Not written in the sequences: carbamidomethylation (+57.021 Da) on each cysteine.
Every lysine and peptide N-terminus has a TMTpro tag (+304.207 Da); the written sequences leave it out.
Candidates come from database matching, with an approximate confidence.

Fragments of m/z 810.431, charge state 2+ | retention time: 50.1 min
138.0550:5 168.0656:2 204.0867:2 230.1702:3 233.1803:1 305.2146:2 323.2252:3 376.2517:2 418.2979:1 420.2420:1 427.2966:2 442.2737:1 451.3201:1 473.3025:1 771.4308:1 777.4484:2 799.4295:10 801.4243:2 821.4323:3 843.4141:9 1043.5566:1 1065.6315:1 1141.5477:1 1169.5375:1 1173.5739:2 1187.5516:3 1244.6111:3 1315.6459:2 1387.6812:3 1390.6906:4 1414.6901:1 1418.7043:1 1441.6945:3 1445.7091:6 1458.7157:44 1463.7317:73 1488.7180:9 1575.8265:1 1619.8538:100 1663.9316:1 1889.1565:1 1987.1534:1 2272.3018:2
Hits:
1) AAASTDYYK plus a sodium ion in place of a proton (+21.982 Da), site not determined - weak, 40%
Precursor neutral mass: 1618.847 Da
Peak identities:
451.32  y(1)+
777.45  y(3)+
1173.57  y(7)+
1244.61  y(8)+
376.25  b(1)+
843.41  b(6)+
1169.54  b(8)+
1141.55  a(8)+
801.42  precursor-H2O++
1619.85  precursor+
305.21  cleaved tag

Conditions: Origin (species): Rattus norvegicus. The sample: material: hippocampus; time: young adult (8 weeks old at start); tmt mix: ethanol gavage and water gavage rats; fraction: 2. Digested with trypsin. Instrument = Q Exactive HF.